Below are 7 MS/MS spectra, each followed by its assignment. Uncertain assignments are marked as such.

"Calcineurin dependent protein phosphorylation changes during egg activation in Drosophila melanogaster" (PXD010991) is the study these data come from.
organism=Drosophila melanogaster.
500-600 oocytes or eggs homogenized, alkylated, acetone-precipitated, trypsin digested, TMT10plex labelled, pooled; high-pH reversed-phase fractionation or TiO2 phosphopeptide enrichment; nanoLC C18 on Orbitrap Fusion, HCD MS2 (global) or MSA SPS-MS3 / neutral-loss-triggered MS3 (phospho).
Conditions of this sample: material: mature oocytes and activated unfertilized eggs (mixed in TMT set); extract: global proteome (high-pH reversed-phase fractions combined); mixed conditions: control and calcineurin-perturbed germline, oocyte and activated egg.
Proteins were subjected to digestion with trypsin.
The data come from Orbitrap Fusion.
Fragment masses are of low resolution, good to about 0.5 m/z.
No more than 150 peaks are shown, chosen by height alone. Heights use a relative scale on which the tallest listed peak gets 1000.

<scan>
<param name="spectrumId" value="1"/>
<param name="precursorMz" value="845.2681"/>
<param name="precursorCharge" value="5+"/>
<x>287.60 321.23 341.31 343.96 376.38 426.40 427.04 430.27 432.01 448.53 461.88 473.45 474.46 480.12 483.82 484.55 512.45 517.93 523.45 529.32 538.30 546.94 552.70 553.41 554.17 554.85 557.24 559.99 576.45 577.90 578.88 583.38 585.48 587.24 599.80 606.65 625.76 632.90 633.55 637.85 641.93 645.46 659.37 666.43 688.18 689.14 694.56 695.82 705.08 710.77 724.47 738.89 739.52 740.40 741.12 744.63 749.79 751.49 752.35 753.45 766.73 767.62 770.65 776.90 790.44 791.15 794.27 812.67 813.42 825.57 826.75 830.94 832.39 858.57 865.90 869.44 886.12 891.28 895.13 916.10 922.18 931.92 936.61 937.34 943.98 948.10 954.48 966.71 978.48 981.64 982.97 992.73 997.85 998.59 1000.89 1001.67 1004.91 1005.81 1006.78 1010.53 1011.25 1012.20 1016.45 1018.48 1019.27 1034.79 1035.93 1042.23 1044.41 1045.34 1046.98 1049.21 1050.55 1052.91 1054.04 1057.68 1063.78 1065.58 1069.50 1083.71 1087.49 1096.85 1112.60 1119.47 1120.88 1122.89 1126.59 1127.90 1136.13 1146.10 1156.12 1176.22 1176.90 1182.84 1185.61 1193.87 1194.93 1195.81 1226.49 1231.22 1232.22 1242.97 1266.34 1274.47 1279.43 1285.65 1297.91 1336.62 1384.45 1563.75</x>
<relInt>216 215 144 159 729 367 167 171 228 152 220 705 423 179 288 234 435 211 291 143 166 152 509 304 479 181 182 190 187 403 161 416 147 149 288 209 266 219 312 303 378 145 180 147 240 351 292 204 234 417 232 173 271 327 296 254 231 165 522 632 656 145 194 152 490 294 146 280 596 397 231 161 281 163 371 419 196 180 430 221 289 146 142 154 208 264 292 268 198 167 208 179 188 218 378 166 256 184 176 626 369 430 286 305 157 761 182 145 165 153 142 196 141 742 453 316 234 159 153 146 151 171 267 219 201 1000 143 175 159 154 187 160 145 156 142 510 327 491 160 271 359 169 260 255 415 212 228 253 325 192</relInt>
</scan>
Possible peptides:
* (+229.16)-VPNLVVATVAPQLQQPPLQQHQQQQTSPVVVS(+79.97)PK(+229.16) (tentative)
* (+229.16)-VPNLVVATVAPQLQQPPLQQHQQQQTS(+79.97)PVVVSPK(+229.16) (doubtful)
Source protein: ubiquitinyl hydrolase 1 (Usp10, Q9W0L7) | Organism: Drosophila melanogaster
Ion assignments (top candidate): [(376.38, "y1"), (426.40, "b2"), (473.45, "y2"), (512.45, "a3"), (523.45, "b3-NH3"), (739.52, "y4"), (825.57, "prec-H3PO4^5"), (936.61, "y7-H3PO4 or y14^2"), (1034.79, "y7"), (1035.93, "y7 13C"), (1122.89, "b9"), (1193.87, "b10"), (1194.93, "b10 13C")]

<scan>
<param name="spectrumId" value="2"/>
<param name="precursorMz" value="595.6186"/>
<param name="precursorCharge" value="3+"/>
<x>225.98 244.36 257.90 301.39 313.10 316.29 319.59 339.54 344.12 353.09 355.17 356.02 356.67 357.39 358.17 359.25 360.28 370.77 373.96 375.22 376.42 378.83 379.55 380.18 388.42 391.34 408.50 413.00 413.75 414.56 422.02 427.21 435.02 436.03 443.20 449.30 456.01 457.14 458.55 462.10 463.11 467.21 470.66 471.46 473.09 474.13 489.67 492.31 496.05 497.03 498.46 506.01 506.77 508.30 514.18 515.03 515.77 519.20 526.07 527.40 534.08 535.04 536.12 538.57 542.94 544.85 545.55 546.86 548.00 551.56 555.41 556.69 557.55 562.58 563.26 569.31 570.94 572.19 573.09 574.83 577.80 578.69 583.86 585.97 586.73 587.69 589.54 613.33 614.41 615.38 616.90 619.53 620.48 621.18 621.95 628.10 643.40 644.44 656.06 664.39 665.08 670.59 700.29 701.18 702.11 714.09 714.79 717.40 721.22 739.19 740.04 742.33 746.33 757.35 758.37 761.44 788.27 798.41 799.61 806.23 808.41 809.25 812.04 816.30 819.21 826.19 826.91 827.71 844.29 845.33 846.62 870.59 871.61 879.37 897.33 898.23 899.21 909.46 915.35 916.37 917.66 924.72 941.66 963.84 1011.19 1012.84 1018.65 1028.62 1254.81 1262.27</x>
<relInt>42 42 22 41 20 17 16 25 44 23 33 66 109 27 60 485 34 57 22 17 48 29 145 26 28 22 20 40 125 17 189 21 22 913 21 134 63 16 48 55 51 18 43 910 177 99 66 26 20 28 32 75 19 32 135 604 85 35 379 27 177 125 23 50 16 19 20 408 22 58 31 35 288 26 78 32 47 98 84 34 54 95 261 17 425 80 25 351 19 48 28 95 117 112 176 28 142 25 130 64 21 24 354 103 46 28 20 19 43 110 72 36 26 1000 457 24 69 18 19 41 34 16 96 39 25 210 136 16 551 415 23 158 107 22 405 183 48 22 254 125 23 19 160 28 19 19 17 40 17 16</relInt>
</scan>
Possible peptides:
* (+229.16)-NVAENLASGSSS(+79.97)PSR (fairly confident)
Intensity explained: 49% | Bond coverage: 9 of 14 | Source protein: Enhancer of mRNA-decapping protein 4 homolog (Ge-1, Q9VKK1) | Organism: Drosophila melanogaster
Ion assignments: [(344.12, "b1"), (359.25, "y3"), (360.28, "y3 13C"), (379.55, "y7^2 or b5^2"), (413.75, "y8-H2O^2"), (436.03, "b6^2"), (443.20, "b2"), (449.30, "y9-H2O^2"), (471.46, "b7^2"), (515.03, "b8^2 or y10^2"), (526.07, "y4"), (572.19, "y11^2"), (586.73, "b10^2"), (613.33, "y5"), (614.41, "y5 13C"), (643.40, "b4"), (644.44, "b4 13C"), (700.29, "y6"), (701.18, "y6 13C"), (746.33, "y8-H3PO4"), (757.35, "y7 or b5"), (844.29, "y8"), (870.59, "b6"), (871.61, "b6 13C"), (915.35, "y9"), (916.37, "y9 13C"), (941.66, "b7")]

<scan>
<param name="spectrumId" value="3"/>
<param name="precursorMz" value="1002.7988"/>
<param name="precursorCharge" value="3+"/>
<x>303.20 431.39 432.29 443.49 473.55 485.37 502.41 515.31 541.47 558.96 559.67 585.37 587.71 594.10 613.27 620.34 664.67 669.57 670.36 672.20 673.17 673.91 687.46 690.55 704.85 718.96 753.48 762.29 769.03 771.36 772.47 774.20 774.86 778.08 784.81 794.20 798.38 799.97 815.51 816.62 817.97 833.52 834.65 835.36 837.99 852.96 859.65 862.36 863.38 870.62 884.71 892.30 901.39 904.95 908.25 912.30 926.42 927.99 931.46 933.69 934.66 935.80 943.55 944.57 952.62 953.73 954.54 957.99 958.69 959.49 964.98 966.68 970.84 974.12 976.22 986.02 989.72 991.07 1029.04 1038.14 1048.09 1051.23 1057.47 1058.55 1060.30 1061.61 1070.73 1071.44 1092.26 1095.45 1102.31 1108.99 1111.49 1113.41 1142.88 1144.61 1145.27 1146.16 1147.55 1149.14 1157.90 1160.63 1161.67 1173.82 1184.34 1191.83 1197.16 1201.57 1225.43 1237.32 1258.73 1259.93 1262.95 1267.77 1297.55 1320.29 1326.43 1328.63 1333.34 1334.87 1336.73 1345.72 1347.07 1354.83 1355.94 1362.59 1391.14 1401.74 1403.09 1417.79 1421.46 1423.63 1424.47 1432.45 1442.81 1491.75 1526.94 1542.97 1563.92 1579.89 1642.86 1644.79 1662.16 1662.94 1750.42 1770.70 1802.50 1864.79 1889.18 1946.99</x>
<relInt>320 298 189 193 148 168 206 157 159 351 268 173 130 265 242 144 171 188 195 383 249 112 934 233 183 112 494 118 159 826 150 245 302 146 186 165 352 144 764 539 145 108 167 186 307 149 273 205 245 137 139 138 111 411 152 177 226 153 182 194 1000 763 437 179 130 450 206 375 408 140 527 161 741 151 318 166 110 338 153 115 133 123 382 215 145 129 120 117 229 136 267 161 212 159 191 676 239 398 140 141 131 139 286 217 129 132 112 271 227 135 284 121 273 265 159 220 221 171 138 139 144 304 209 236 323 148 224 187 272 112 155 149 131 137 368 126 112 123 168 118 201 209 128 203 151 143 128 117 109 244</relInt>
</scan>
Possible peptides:
* (+229.16)-AAAAASVYS(+79.97)PSSSTTSNSNQQQQQQR (fairly confident)
Intensity explained: 30% | Bond coverage: 16 of 25
Ion assignments: [(303.20, "y2"), (431.39, "y3"), (585.37, "b5"), (670.36, "y5-NH3"), (672.20, "b6"), (687.46, "y5"), (753.48, "b7-H2O"), (771.36, "b7"), (772.47, "b7 13C"), (815.51, "y6"), (817.97, "y14^2"), (904.95, "y16^2"), (926.42, "b18-H3PO4^2 or y7-NH3"), (934.66, "b8"), (935.80, "b8 13C"), (943.55, "y7"), (944.57, "y7 13C"), (953.73, "y17^2"), (1057.47, "y8"), (1058.55, "y8 13C"), (1144.61, "y9"), (1160.63, "b21^2"), (1258.73, "y10"), (1259.93, "y10 13C"), (1328.63, "y11-NH3"), (1345.72, "y11")]

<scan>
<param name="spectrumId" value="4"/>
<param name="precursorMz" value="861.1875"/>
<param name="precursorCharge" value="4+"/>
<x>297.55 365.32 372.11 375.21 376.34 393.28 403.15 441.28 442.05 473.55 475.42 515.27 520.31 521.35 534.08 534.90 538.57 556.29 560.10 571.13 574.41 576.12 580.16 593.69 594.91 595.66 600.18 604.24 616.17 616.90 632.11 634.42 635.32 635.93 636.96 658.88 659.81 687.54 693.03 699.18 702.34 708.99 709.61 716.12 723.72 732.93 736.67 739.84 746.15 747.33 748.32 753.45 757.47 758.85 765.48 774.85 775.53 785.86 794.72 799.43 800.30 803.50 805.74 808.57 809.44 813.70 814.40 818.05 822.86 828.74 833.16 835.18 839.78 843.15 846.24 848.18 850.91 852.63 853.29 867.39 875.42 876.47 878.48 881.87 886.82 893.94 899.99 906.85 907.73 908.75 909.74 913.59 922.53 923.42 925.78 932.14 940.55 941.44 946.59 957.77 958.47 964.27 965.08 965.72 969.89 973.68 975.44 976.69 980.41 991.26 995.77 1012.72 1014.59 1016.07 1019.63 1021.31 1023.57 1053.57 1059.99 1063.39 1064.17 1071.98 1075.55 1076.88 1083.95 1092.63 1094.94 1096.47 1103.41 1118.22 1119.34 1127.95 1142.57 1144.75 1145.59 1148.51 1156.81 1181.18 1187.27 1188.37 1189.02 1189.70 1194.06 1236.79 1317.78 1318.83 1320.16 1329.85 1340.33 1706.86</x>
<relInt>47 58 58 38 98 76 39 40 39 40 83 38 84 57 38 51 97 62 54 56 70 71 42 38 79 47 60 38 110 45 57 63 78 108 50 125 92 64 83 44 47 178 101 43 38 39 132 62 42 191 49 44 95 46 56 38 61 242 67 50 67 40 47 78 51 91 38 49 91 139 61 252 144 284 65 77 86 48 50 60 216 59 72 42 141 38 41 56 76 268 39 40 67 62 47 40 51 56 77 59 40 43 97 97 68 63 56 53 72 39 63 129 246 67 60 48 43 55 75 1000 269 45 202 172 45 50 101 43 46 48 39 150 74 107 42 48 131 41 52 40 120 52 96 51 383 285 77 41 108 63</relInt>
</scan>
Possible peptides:
* (+229.16)-ESSTLQAELEPVLMDPSVQSSSS(+79.97)PTK(+229.16)R (leaning)
* (+229.16)-ESSTLQAELEPVLMDPSVQSSS(+79.97)SPTK(+229.16)R (doubtful)
* (+229.16)-ESSTLQAELEPVLMDPSVQSSSSPT(+79.97)K(+229.16)R (doubtful)
Ion assignments (top candidate): [(538.57, "b8^2"), (634.42, "b4"), (736.67, "y12-H3PO4^2 or y11^2"), (747.33, "b5"), (748.32, "b5 13C"), (757.47, "b12^2 or y19-H3PO4^3"), (799.43, "y5-H3PO4"), (843.15, "y13^2"), (875.42, "b6"), (876.47, "b6 13C"), (908.75, "y14^2"), (946.59, "b7"), (965.08, "y15^2"), (973.68, "y7-H3PO4"), (1014.59, "y16^2"), (1063.39, "y17^2"), (1075.55, "b8"), (1127.95, "y18^2"), (1317.78, "b10"), (1318.83, "b10 13C")]

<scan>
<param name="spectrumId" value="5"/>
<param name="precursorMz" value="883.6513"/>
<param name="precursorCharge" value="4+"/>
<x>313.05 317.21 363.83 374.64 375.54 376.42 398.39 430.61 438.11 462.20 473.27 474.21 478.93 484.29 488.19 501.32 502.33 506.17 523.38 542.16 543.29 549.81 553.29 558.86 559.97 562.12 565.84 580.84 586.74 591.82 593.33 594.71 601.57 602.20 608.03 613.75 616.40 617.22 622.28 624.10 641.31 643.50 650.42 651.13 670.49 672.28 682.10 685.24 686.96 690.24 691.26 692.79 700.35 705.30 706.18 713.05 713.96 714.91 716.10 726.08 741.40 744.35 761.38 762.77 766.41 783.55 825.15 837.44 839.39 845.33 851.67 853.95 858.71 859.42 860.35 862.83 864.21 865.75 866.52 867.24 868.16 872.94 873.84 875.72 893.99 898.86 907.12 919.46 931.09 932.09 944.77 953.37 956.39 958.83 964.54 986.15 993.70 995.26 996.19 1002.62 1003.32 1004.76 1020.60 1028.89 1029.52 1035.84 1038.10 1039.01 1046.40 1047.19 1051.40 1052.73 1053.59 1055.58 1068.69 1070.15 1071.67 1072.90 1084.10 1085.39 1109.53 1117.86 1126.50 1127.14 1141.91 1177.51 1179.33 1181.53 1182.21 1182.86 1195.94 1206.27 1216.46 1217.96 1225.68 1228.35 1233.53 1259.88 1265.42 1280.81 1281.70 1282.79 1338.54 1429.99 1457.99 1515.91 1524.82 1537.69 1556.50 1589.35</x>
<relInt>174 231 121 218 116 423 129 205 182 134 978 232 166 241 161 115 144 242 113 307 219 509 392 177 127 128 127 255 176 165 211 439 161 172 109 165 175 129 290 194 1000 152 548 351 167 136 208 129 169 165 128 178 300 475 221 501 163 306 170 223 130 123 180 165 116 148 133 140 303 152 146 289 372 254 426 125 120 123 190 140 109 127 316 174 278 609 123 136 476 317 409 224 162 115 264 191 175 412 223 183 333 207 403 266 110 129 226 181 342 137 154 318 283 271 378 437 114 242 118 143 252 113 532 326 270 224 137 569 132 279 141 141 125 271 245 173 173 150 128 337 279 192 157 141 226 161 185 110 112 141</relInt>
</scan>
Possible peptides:
* (+229.16)-AEPDAS(+79.97)GDEVDEFDAM(+15.99)VEGGSK(+229.16)TS(+79.97)PK(+229.16) (leaning)
* (+229.16)-AEPDAS(+79.97)GDEVDEFDAM(+15.99)VEGGSK(+229.16)T(+79.97)SPK(+229.16) (doubtful)
* (+229.16)-AEPDAS(+79.97)GDEVDEFDAM(+15.99)VEGGS(+79.97)K(+229.16)TSPK(+229.16) (doubtful)
Source protein: DNA topoisomerase 2 (Top2, P15348) | Organism: Drosophila melanogaster
Ion assignments (top candidate): [(376.42, "y1"), (473.27, "y2"), (474.21, "y2 13C"), (643.50, "y4-H3PO4"), (650.42, "y8^2"), (714.91, "y9^2"), (741.40, "y4"), (839.39, "b7-H3PO4"), (859.42, "prec-H3PO4^4"), (893.99, "b14^2"), (919.46, "b7-H2O"), (931.09, "y13^2"), (1004.76, "y14^2"), (1052.73, "b17^2"), (1126.50, "y16^2"), (1181.53, "b9"), (1429.99, "y10-H3PO4")]

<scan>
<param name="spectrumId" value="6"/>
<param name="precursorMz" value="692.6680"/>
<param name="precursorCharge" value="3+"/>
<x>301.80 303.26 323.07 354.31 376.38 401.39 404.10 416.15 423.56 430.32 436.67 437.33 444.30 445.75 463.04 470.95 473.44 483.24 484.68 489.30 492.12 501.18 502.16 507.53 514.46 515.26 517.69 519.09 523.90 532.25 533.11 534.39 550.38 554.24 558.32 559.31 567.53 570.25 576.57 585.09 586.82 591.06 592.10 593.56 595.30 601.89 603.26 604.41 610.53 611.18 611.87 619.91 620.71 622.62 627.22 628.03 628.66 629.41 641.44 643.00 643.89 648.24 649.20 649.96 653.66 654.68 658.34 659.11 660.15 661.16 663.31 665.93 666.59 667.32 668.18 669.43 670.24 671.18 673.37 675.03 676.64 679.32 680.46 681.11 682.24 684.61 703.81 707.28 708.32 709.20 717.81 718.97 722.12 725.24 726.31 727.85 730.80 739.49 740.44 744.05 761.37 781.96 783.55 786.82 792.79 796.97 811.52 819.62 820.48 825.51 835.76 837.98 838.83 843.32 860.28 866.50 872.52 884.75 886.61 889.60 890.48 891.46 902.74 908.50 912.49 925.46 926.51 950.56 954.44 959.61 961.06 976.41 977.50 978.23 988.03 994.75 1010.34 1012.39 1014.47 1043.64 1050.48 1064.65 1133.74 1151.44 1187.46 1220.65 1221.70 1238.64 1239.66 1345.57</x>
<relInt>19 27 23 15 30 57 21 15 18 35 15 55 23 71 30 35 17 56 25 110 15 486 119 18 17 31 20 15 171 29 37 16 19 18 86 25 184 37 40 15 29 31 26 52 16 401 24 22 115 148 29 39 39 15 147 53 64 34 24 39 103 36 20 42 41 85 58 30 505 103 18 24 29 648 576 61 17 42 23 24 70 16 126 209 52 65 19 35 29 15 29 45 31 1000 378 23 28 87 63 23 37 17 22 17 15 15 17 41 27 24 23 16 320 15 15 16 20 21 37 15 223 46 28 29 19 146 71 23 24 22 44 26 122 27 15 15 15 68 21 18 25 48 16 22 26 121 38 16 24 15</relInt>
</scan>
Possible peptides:
* (+229.16)-SISSNTASSSSLGS(+79.97)PTQR (confident)
Intensity explained: 52% | Bond coverage: 8 of 17
Ion assignments: [(303.26, "y2"), (430.32, "b2"), (489.30, "a3 or b8^2"), (501.18, "y4"), (502.16, "y4 13C"), (523.90, "b9-H2O^2"), (567.53, "b10-H2O^2"), (570.25, "y5-H3PO4"), (611.18, "b11-H2O^2 or b11-NH3^2"), (627.22, "y6-H3PO4"), (628.03, "y6-H3PO4 13C"), (660.15, "prec-H3PO4^3"), (667.32, "b12-H2O^2"), (725.24, "y6"), (726.31, "y6 13C"), (739.49, "b14-H3PO4^2"), (838.83, "b16-H3PO4^2"), (890.48, "b7"), (891.46, "b7 13C"), (925.46, "y8"), (926.51, "y8 13C"), (977.50, "b8"), (1012.39, "y9"), (1064.65, "b9"), (1151.44, "b10"), (1220.65, "b11-H2O"), (1221.70, "b11-H2O 13C")]

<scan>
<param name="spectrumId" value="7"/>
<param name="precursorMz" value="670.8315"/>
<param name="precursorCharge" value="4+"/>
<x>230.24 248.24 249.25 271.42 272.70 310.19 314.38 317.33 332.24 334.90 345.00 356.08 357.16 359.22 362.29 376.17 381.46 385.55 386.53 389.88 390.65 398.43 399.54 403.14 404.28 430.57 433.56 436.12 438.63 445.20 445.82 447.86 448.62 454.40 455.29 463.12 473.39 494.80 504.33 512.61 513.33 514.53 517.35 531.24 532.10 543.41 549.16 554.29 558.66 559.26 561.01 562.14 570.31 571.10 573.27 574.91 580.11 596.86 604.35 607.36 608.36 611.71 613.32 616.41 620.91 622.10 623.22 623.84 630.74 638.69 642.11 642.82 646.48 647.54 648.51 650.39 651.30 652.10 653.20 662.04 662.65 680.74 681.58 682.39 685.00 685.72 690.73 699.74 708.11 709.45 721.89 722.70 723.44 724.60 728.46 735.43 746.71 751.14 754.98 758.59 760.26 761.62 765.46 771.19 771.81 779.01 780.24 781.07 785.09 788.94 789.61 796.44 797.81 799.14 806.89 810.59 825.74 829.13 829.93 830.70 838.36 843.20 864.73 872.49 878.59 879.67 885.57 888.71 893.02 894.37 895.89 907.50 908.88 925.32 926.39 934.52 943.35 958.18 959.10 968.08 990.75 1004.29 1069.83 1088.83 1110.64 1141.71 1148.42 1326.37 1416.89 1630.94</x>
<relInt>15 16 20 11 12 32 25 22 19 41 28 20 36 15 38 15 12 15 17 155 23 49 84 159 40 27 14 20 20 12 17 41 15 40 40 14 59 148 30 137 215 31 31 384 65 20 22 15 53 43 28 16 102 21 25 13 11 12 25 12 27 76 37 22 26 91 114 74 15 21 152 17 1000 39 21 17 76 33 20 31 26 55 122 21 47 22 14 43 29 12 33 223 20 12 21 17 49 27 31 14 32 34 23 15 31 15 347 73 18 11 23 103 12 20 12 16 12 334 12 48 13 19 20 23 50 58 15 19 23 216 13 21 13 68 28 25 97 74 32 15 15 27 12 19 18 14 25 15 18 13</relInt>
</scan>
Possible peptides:
* (+229.16)-SISLK(+229.16)EEDT(+79.97)DVEQHQNNR (confident)
Intensity explained: 50% | Bond coverage: 10 of 17 | Source protein: LD30155p (lost, Q9VN21) | Organism: Drosophila melanogaster
Ion assignments: [(317.33, "b1"), (403.14, "y3"), (404.28, "y3 13C"), (494.80, "b5^2"), (512.61, "y8^2"), (517.35, "b3"), (531.24, "y4"), (532.10, "y4 13C"), (570.31, "y9^2"), (611.71, "y10-H3PO4^2"), (623.22, "b7^2"), (646.48, "prec-H3PO4^4"), (722.70, "b9-H3PO4^2"), (780.24, "b10-H3PO4^2"), (796.44, "y6"), (829.13, "b10^2"), (878.59, "b11^2"), (894.37, "b12-H3PO4^2"), (925.32, "y7"), (926.39, "y7 13C"), (943.35, "b12^2"), (958.18, "b13-H3PO4^2")]